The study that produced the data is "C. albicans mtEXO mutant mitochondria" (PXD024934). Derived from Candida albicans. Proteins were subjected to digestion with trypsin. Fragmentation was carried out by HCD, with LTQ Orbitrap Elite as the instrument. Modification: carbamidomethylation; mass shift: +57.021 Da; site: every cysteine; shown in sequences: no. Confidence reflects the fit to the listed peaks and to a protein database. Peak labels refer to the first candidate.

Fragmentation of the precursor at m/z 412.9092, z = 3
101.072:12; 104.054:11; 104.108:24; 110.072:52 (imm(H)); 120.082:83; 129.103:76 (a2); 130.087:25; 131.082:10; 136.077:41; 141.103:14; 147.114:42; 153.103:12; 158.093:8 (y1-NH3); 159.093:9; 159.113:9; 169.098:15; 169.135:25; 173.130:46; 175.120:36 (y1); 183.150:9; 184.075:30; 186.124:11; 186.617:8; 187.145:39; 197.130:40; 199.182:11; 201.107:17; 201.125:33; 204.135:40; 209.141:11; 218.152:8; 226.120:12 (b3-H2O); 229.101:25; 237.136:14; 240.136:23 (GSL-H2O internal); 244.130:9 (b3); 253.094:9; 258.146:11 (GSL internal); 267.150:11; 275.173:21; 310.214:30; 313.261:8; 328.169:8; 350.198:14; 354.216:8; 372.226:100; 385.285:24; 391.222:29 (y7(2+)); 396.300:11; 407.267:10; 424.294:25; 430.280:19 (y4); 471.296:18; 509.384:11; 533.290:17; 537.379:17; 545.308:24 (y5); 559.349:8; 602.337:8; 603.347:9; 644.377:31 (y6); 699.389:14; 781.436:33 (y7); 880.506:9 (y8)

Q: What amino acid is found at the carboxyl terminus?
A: It is arginine (R).

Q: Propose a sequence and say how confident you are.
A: VGSLVHVDAALR
Estimated confidence: 0.99
Likely also present: KVPVLPMVPAGK/3 at m/z 412.59, with 147.114 (y1) | 204.135 (y2) | 275.173 (y3) | 372.226 (y4) | 424.294 (b4) | 471.296 (y5) | 537.379 (b5) | 602.337 (y6) | 699.389 (y7)